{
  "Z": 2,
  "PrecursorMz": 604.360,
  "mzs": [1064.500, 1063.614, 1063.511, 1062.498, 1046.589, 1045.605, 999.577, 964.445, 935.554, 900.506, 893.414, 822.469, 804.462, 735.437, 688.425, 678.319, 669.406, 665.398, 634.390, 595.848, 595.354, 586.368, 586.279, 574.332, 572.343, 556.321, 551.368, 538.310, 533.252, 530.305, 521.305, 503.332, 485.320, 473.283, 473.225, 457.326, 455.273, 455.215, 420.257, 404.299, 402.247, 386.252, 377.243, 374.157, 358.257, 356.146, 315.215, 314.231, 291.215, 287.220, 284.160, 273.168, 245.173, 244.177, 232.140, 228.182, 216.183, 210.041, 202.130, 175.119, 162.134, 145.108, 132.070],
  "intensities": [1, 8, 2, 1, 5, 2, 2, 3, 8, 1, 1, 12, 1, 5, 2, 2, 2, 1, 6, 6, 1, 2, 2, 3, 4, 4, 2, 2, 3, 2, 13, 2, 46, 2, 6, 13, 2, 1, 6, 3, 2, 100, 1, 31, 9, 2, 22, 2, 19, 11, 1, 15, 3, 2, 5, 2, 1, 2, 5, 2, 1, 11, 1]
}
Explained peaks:
291.22  y1
420.26  y2
521.31  y3
634.39  y4
735.44  y5
822.47  y6
935.55  y7
273.17  b1
386.25  b2
473.28  b3
574.33  b4
402.25  y2-H2O
804.46  y6-H2O
455.27  b3-H2O
556.32  b4-H2O
669.41  b5-H2O
245.17  a1
358.26  a2
595.35  p-H2O++
595.85  p-NH3++
145.11  cleaved tag
First choice: [+144.1021]-QISTITEK[+144.1021], almost certain
Modified residues: an iTRAQ 4-plex tag on the N-terminus and an iTRAQ 4-plex tag on K8; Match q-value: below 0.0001; Observed mass: 1206.705 Da

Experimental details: Organism(s): Mus musculus. Recorded for this sample: material: sperm; itraq mix: Cmtm4 knockout and wild type. The protein sample was treated with trypsin for digestion. Spectrometer: Q Exactive.